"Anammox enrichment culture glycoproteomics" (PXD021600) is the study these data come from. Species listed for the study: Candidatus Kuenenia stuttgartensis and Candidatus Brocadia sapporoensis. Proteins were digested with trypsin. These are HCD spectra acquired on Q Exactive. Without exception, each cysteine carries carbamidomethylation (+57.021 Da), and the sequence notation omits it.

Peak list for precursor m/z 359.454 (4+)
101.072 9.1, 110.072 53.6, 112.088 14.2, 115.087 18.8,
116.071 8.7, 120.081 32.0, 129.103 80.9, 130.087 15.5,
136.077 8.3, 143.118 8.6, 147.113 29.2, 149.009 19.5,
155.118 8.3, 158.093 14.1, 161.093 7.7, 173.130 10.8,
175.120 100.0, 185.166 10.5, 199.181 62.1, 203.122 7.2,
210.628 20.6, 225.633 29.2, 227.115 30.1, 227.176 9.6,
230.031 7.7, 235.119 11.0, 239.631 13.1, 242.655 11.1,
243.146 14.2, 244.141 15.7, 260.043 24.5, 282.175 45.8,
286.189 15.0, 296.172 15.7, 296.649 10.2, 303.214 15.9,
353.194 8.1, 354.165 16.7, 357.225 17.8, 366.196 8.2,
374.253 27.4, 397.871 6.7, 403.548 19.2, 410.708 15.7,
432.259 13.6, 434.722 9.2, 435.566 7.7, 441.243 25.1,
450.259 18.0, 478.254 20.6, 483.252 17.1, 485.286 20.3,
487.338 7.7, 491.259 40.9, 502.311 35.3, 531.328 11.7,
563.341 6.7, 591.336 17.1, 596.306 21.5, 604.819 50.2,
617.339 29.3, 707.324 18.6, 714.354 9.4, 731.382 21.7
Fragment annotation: 175.120 [y1] | 303.214 [y2] | 374.253 [y3] | 502.311 [y4] | 617.339 [y5] | 731.382 [y6] | 366.196 [y6 2+] | 434.722 [y7 2+] | 483.252 [y8 2+] | 604.819 [y10 2+] | 403.548 [y10 3+] | 441.243 [y11 3+] | 227.176 [b2] | 158.093 [y1-NH3] | 286.189 [y2-NH3] | 357.225 [y3-NH3] | 485.286 [y4-NH3] | 243.146 [y4-NH3 2+] | 714.354 [y6-NH3] | 596.306 [y10-NH3 2+] | 199.181 [a2] | 235.119 [int. PH] | 244.141 [int. SR] | 478.254 [int. SRPH] | 101.072 [imm(Q)] | 110.072 [imm(H)] | 112.088 [imm(R-NH3)]
Proposed peptide: ILSRPHNDQAKR (secure)
Formula: C60H103N23O18 | Share of listed intensity explained: 50% | Bonds covered: 10 of 11 | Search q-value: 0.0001 | From protein: Serine hydroxymethyltransferase (glyA, A0A2C9CE24) | Precursor neutral mass: 1433.787 Da | Residues whose order the peaks leave open: S3-R4